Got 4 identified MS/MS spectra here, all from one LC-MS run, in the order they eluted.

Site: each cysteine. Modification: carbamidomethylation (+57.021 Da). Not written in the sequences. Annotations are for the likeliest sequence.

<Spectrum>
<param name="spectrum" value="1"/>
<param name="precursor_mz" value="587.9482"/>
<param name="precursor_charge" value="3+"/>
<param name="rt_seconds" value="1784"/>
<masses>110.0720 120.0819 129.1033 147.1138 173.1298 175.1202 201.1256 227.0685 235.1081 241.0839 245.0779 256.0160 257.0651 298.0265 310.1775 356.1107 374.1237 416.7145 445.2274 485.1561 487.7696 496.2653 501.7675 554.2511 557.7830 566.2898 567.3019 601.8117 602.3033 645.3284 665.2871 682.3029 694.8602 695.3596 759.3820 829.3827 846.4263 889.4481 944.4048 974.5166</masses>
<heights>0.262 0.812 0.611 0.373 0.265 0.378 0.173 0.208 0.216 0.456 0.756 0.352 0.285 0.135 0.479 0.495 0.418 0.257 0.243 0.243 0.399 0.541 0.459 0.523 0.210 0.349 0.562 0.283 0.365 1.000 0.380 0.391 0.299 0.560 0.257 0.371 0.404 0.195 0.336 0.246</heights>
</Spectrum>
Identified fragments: 110.0720 -> imm(H) | 175.1202 -> y1 | 227.0685 -> b2-H2O | 245.0779 -> b2 | 356.1107 -> b3-H2O | 374.1237 -> b3 | 416.7145 -> y7²⁺ | 445.2274 -> y8²⁺ | 496.2653 -> y4 | 501.7675 -> y9²⁺ | 557.7830 -> y10-NH3²⁺ | 566.2898 -> y10²⁺ | 567.3019 -> y5 | 601.8117 -> y11²⁺ | 645.3284 -> y12²⁺ | 682.3029 -> b13²⁺ | 694.8602 -> y13²⁺ | 695.3596 -> y6 | 759.3820 -> y14²⁺ | 889.4481 -> y8
Proposed sequence: DEEVSAELGHQAPSHR
Confidence: confident
Also possible: -
Modifications: none

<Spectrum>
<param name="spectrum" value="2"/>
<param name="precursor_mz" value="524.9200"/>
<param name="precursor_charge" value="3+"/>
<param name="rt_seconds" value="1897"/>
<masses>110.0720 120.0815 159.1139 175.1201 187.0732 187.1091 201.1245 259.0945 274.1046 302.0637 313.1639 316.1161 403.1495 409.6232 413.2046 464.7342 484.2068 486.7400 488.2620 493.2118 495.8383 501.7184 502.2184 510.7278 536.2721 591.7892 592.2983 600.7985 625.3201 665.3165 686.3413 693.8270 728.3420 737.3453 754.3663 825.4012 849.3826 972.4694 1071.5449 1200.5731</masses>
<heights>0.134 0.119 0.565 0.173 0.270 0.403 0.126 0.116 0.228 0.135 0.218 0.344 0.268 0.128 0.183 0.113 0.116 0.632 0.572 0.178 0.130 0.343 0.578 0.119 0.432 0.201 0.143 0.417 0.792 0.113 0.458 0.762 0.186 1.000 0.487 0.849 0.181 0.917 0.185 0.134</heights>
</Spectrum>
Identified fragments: 110.0720 -> imm(H) | 120.0815 -> imm(F) | 159.1139 -> a2 | 175.1201 -> y1 | 187.0732 -> internal GE | 187.1091 -> b2 | 259.0945 -> internal EE | 274.1046 -> internal SGE | 313.1639 -> y6²⁺ | 316.1161 -> internal GEE | 403.1495 -> internal SGEE | 413.2046 -> y8²⁺ | 484.2068 -> b5-H2O | 486.7400 -> y9²⁺ | 488.2620 -> y5 | 502.2184 -> b5 | 536.2721 -> y10²⁺ | 591.7892 -> y11-H2O²⁺ | 600.7985 -> y11²⁺ | 625.3201 -> y6 | 665.3165 -> y12²⁺ | 693.8270 -> y13²⁺ | 728.3420 -> y14-H2O²⁺ | 737.3453 -> y14²⁺ | 754.3663 -> y7 | 825.4012 -> y8 | 972.4694 -> y9 | 1071.5449 -> y10 | 1200.5731 -> y11
Proposed sequence: VSGEEVFAEHGGQAR
Confidence: confident
Also possible: -
Modifications: none

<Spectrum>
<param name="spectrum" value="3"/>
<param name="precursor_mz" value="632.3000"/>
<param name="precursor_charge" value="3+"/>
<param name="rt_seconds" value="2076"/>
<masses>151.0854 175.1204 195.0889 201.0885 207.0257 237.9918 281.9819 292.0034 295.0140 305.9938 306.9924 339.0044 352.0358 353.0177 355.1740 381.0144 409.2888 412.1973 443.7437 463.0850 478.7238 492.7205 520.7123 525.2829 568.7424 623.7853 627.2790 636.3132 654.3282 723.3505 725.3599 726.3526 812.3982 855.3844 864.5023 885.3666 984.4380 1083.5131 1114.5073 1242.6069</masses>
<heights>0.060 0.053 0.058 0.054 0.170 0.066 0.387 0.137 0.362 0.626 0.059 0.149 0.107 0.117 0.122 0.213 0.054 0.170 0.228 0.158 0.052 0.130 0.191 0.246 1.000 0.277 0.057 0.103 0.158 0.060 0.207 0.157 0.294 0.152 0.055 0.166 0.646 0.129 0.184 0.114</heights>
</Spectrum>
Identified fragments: 201.0885 -> y2-NH3 | 355.1740 -> y3 | 412.1973 -> y4 | 492.7205 -> b8²⁺ | 525.2829 -> y5 | 627.2790 -> internal PREED | 636.3132 -> y6-H2O | 654.3282 -> y6 | 725.3599 -> y7 | 726.3526 -> b6 | 812.3982 -> y8 | 855.3844 -> b7 | 984.4380 -> b8 | 1083.5131 -> b9
Proposed sequence: VPREEDEEVSAELGHQA
Confidence: confident
Also possible: -
Modifications: none

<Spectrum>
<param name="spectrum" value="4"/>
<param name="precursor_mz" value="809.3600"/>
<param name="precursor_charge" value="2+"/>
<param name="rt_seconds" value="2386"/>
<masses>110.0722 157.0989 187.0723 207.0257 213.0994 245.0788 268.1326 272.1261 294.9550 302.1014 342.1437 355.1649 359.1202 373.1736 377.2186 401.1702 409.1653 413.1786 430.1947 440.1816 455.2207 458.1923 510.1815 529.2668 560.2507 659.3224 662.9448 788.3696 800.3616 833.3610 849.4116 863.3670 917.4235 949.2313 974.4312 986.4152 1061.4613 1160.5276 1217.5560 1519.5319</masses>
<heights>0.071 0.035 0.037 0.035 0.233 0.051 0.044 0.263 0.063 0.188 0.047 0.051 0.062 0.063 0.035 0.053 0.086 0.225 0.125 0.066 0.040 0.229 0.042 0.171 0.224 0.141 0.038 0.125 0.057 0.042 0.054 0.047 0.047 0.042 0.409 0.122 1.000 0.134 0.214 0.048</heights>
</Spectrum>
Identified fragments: 110.0722 -> imm(H) | 157.0989 -> b2 | 187.0723 -> internal EG | 213.0994 -> y2 | 245.0788 -> internal DE | 272.1261 -> b3 | 302.1014 -> internal GDE | 342.1437 -> y3 | 359.1202 -> internal GDEG | 373.1736 -> a4 | 401.1702 -> b4 | 413.1786 -> y4 | 430.1947 -> a5 | 440.1816 -> b5-H2O | 458.1923 -> b5 | 560.2507 -> y5 | 659.3224 -> y6 | 788.3696 -> y7 | 800.3616 -> precursor-H2O²⁺ | 974.4312 -> y9 | 1061.4613 -> y10 | 1160.5276 -> y11 | 1217.5560 -> y12
Proposed sequence: VGDEGVSGEEVFAEHG
Confidence: confident
Also possible: -
Modifications: none

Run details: Taxon: Homo sapiens. Peptide fragmentation: HCD.